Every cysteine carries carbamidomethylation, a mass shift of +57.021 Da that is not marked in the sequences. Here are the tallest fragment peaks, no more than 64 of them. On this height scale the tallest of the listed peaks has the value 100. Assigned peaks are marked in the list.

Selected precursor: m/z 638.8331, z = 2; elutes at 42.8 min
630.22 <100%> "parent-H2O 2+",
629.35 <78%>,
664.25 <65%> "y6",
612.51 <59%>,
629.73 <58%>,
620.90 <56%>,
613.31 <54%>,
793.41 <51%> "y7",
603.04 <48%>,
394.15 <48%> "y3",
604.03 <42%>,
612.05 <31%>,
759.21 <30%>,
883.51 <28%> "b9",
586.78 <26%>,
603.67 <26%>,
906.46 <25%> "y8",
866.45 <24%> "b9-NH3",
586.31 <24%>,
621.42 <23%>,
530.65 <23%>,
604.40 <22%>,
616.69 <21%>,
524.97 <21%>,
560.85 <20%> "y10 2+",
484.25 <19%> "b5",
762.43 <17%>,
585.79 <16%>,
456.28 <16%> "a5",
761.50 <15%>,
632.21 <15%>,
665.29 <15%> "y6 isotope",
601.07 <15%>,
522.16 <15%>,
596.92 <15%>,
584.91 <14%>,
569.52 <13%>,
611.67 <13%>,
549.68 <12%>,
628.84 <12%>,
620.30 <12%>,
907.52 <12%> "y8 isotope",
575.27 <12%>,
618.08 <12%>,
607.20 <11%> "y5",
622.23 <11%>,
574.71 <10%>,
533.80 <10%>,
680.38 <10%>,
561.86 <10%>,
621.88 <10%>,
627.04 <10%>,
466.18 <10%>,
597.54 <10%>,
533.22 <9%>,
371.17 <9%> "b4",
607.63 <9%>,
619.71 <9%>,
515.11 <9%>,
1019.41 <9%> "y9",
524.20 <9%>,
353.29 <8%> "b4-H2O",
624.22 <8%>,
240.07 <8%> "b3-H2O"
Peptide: GVTLLEGNVSCK (prob. 0.99)
Modified residues: only the fixed ones; Explained intensity: 32%; Measured neutral mass: 1275.652 Da; Order not shown by the fragments: G1-V2, N8-V9, S10-K12

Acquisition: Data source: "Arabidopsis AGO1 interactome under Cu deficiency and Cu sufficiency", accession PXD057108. Sample: Arabidopsis thaliana. Conditions of this sample: strain: Col-0; material: seedlings; time: 12 days growth; extract: Strep-Tactin affinity purification of TST-AGO1 complexes. Enzymatic digestion was performed using trypsin. Mass spectrometer: Orbitrap Fusion. Fragmentation method: CID. Fragment masses are of low resolution, good to about 0.5 m/z.